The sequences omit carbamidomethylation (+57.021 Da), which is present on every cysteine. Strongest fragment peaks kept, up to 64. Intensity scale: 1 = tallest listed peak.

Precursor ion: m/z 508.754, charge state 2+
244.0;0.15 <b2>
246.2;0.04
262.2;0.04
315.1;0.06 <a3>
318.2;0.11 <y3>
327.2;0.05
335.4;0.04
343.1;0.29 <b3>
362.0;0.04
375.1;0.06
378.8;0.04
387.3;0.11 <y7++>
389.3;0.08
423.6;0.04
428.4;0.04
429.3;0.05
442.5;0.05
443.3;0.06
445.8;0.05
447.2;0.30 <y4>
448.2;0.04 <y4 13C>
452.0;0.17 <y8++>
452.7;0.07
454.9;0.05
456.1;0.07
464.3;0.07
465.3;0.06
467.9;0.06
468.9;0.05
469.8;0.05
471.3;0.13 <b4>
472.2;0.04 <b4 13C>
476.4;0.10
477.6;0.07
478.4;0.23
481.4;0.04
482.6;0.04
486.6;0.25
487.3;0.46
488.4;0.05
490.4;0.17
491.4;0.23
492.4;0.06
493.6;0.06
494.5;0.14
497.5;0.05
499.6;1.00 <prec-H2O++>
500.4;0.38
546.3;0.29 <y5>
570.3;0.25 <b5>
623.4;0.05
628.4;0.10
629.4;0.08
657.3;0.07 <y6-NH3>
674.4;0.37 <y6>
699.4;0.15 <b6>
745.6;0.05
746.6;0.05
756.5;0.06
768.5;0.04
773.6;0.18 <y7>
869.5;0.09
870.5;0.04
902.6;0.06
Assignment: [Carbamyl]-AEVQVENGK, probability 90%
Modified residues: carbamylation on the N-terminus; Elemental formula: C41H69N13O17; Bonds covered: 6 of 8; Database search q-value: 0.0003; Organism: Bacillus subtilis; Measured neutral mass: 1015.493 Da; Residues the ladder does not order: N7-K9

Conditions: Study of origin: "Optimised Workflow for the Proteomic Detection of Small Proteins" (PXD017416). Organism(s): Bacillus subtilis subsp. subtilis str. 168. The sample: strain: 168 trp+; material: cells; extract: Lys-C digest; method: LTQ Orbitrap Elite, CID. The fragmentation method was CID. Fragment m/z values are accurate only to about 0.5.